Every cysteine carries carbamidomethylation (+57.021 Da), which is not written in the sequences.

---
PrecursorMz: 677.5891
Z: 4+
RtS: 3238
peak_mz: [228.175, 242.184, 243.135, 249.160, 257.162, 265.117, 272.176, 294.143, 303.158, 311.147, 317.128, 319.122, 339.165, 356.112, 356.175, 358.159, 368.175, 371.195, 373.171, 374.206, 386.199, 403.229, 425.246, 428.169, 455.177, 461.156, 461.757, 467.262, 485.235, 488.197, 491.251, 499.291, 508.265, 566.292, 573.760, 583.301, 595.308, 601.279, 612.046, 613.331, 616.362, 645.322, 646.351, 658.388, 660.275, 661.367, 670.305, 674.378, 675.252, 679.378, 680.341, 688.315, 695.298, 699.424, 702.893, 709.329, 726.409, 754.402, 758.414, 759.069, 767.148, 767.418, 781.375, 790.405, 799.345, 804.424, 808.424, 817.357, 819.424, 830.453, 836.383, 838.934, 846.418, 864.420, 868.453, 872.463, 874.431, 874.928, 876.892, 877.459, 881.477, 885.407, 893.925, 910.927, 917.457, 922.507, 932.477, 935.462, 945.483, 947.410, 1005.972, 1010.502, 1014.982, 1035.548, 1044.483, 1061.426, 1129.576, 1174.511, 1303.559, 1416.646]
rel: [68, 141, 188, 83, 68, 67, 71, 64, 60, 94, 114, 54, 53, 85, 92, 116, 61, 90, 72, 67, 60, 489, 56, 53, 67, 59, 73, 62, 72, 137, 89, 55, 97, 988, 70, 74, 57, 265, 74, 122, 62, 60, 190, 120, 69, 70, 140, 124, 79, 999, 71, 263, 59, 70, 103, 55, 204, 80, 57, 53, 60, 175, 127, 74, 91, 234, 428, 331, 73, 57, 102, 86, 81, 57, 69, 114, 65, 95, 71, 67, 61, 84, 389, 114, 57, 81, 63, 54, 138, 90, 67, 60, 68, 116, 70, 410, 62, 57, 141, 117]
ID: KDEDLSEEDLELKQNLELYVER
Chance of being right: 99%
Other contenders: none
Molecular formula: C116H187N29O45; Error: +1.4 ppm; Intensity explained: 58%; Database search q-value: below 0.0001; From protein: 26S proteasome non-ATPase regulatory subunit 2 homolog A (RPN1A, Q9SIV2); Protein positions: 35-56; Measured neutral mass: 2706.327 Da
Explained peaks: {"int. LK": 242.184, "int. LE": 243.135, "int. KQ": 257.162, "int. EDL": 358.159, "b3": 373.171, "y3-NH3": 386.199, "y3": 403.229, "int. QNLE": 485.235, "b4": 488.197, "int. ELKQ": 499.291, "y4": 566.292, "b5": 601.279, "y10++": 646.351, "y5-H2O": 661.367, "b6-H2O": 670.305, "y5": 679.378, "b6": 688.315, "y11++": 702.893, "y12-H2O++": 758.414, "y12++": 767.418, "y6-H2O": 790.405, "b7-H2O": 799.345, "y6": 808.424, "b7": 817.357, "y14-H2O++": 872.463, "y14++": 881.477, "b15-NH3++": 885.407, "b15++": 893.925, "b17-H2O++": 1005.972, "y16++": 1010.502, "b17++": 1014.982, "y8": 1035.548, "b9": 1061.426, "b10": 1174.511, "b11": 1303.559, "b12": 1416.646}

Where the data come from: Sample from Arabidopsis thaliana. Sample details: extract: IgG bead affinity purification, in-gel tryptic digest. Protein cleavage by trypsin. The spectra were recorded on maXis.